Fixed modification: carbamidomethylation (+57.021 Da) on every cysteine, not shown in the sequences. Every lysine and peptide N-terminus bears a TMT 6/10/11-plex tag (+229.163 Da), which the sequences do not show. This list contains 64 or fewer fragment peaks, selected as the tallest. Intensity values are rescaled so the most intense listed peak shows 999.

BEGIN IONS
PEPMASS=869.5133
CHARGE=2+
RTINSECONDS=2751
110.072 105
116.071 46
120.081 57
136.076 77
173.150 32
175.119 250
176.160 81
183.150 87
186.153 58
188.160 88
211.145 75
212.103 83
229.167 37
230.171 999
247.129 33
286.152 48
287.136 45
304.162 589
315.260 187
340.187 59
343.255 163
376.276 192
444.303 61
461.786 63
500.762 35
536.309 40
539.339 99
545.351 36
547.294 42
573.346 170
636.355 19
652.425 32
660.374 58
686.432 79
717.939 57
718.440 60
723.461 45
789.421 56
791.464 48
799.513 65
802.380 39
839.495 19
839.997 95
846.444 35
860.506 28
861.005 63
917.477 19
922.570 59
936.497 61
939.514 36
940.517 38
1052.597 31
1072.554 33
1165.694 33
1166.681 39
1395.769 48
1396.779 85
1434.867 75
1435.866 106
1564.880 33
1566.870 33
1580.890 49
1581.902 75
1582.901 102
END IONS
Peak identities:
Y immonium: 136.076
y1: 175.119
cleaved tag: 230.171
y2-H2O: 286.152
y2-NH3: 287.136
y2: 304.162
a1: 315.260
b1: 343.255
b2: 444.303
a3: 545.351
b3: 573.346
int YKD: 636.355
b4: 686.432
b8²⁺: 717.939
b8²⁺ isotope: 718.440
b5: 799.513
prec-H2O²⁺: 860.506
prec-NH3²⁺: 861.005
y5: 939.514
y5 isotope: 940.517
y6: 1052.597
y9: 1395.769
b8: 1434.867
b8 isotope: 1435.866
Best hit: ITELLYKDER
Confidence: very strong, 99%
Modifications: only the fixed ones
Theoretical neutral mass: 1737.0078 Da
Bond coverage: 7 of 9
Source protein: Leucine-rich PPR motif-containing protein, mitochondrial (Lrpprc, Q6PB66)
Location: 559-568
Organism: Mus musculus
Measured neutral mass: 1737.012 Da

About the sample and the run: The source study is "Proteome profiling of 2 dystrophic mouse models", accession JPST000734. Material from Mus musculus was analysed. Sample conditions: strain: C57BL/6 background; material: tibialis anterior muscle; health: mixed: healthy and Duchenne muscular dystrophy models; time: 16 weeks of age; multiplexed genotypes: wild type, mdx, mdx52 (3 mice each); fraction: IEF fraction 64. Peptides were generated by digestion with trypsin. Instrument used: Q Exactive. Fragmentation used: HCD.